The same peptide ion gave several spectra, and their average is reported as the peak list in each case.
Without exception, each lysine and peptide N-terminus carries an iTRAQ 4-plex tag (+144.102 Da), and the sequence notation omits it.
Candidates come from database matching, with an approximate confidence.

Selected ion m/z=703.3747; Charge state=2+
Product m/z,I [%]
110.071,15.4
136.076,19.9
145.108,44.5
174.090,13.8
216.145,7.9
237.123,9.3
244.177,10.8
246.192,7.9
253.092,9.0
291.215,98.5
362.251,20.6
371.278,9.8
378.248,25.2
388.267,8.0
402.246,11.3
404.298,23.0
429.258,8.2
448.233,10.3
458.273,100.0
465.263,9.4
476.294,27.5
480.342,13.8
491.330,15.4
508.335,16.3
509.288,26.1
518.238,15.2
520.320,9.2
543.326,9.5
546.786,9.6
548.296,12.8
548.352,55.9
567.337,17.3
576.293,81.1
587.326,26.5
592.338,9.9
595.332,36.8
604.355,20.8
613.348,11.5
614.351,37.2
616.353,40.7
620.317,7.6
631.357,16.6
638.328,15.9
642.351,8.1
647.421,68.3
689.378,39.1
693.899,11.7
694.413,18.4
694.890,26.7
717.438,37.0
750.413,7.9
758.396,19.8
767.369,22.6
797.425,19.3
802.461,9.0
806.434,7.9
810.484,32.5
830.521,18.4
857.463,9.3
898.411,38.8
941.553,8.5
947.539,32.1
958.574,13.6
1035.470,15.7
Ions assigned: 291.22 y1+; 378.25 y2+; 509.29 y3+; 638.33 y4+; 767.37 y5+; 898.41 y6+; 1035.47 y7+; 518.24 y7++; 371.28 b2+; 508.34 b3+; 620.32 y4-H2O+; 750.41 b5-H2O+; 480.34 a3+; 110.07 immonium H; 145.11 intact tag
Candidate sequences:
  ILHMEEMSK | secure, 99%
Modified residues: only the fixed ones; Calculated mass: 1404.7349 Da; Intensity explained: 26%

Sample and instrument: Derived from Plasmodium falciparum. Fragmentation used: HCD.